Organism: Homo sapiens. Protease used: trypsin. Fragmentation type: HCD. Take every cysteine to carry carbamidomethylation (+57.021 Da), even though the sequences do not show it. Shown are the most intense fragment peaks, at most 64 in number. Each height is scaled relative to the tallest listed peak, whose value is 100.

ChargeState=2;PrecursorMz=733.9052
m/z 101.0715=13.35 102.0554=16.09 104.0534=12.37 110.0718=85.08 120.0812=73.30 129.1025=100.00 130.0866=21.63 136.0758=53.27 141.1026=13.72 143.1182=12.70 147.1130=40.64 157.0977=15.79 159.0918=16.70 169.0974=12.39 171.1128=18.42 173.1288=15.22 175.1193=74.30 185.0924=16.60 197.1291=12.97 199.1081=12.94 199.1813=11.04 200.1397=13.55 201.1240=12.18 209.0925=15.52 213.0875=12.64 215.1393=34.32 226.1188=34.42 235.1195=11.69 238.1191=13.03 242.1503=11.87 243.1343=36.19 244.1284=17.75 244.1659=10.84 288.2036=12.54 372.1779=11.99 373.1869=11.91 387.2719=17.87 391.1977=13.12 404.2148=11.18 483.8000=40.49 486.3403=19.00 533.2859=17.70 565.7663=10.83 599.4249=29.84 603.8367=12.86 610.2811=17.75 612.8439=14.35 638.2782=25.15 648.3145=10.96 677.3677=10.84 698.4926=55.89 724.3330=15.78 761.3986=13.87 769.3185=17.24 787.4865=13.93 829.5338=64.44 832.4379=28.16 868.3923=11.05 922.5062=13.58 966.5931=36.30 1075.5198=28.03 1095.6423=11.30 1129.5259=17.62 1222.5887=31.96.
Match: LEEEHMVIVIVR
Est. probability: 99%
Formula: C65H111N17O19S | Precursor error: -0.3 ppm | Matched intensity: 43% | Bond coverage: 10 of 11 | From protein: Putative RNA-binding protein 15B (RBM15B, Q8NDT2) | Location: 876-887 | Organism: Homo sapiens | Observed mass: 1465.796 Da | Residues whose order the peaks leave open: I10-V11
Interpreted peaks: {"y1 +R": 175.1193, "y3 +IV": 387.2719, "y4 +V": 486.3403, "y5 +I": 599.4249, "y6 +V": 698.4926, "y7 +M": 829.5338, "y8 +H": 966.5931, "y8++": 483.8000, "y9 +E": 1095.6423, "y10++ +E": 612.8439, "y11++ +E": 677.3677, "b2 +LE": 243.1343, "b3 +E": 372.1779, "b5 +EH": 638.2782, "b6 +M": 769.3185, "b7 +V": 868.3923, "y10-H2O++": 603.8367, "a2": 215.1393, "a5": 610.2811, "Imm-E": 102.0554, "Imm-M": 104.0534, "Imm-H": 110.0718}